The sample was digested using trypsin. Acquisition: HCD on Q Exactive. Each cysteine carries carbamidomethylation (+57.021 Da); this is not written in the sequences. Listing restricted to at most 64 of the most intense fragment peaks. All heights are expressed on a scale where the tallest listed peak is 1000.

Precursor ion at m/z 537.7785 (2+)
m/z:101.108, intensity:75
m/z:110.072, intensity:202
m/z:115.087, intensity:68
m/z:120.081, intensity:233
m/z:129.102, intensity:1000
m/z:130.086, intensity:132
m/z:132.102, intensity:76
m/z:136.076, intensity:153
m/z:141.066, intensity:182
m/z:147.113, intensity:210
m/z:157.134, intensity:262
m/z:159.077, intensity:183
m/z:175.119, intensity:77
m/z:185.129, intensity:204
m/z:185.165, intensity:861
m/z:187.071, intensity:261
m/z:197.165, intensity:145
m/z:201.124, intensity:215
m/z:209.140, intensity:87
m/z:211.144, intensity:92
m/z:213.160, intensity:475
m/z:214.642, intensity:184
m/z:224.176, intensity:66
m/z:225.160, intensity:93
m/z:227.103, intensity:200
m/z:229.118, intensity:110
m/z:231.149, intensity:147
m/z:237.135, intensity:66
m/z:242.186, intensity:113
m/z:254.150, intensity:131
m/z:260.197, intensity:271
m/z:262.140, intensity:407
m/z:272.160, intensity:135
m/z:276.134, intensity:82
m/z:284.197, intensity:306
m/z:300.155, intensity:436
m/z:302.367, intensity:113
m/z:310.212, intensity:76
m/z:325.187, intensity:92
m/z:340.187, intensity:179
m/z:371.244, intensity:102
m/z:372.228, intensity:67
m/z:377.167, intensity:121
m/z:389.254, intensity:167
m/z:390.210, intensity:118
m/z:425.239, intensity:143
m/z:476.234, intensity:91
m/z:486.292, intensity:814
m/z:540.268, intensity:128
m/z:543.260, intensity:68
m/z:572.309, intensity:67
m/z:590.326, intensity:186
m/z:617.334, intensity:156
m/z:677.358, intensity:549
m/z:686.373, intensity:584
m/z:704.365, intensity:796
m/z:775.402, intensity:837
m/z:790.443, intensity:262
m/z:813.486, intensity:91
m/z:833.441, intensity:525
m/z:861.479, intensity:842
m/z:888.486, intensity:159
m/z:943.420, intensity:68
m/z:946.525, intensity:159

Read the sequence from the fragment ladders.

For precursor m/z 537.7785 and charge 2+: neutral mass 1073.542 Da.

With water plus a proton (19.018) as the starting point, the y ladder from the C-terminus reads:
y1 147.113: +128.095 = K
y2 260.197: +113.084 = L/I
y4 486.292: +226.095 = a gap that fits E + P (order open)
y5 617.334: +131.042 = M
y6 704.365: +87.031 = S
y7 775.402: +71.037 = A
y8 888.486: +113.084 = L/I
The gap from the last y ion to the whole peptide (MH+) is 186.06, which corresponds to a gap that fits W, or A + D, or E + G (order open)

The b-ion series, read from the N-terminus, with a start of 1.007 (one proton):
b ion 187.071: +186.064 = a gap that fits W, or A + D, or E + G (order open)
b ion 300.155: +113.084 = L/I

Combined: [186.064 Da]LASM[226.095 Da]LK. These steps give only the mass of each gap. L = Leu or Ile.

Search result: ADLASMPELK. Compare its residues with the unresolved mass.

AD accounts for the 186.064 gap (calc. 186.064).
PE accounts for the 226.095 gap (calc. 226.095).
The peptide's calculated mass is 1073.543 Da.

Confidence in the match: 0.99
Ion assignments: 101.108 [imm. K], 129.102 [y(1)-H2O], 130.086 [y(1)-NH3], 147.113 [y(1)], 159.077 [a(2)], 187.071 [b(2)], 260.197 [y(2)], 272.160 [a(3)], 300.155 [b(3)], 340.187 [int PEL], 486.292 [y(4)], 617.334 [y(5)], 704.365 [y(6)], 775.402 [y(7)], 888.486 [y(8)]
Probable co-eluting peptide: KLFPLVDDK (2+, m/z 537.81): 242.186 [b(2)], 262.140 [y(2)], 377.167 [y(3)], 389.254 [b(3)], 476.234 [y(4)], 686.373 [y(6)], 813.486 [b(7)], 833.441 [y(7)], 946.525 [y(8)]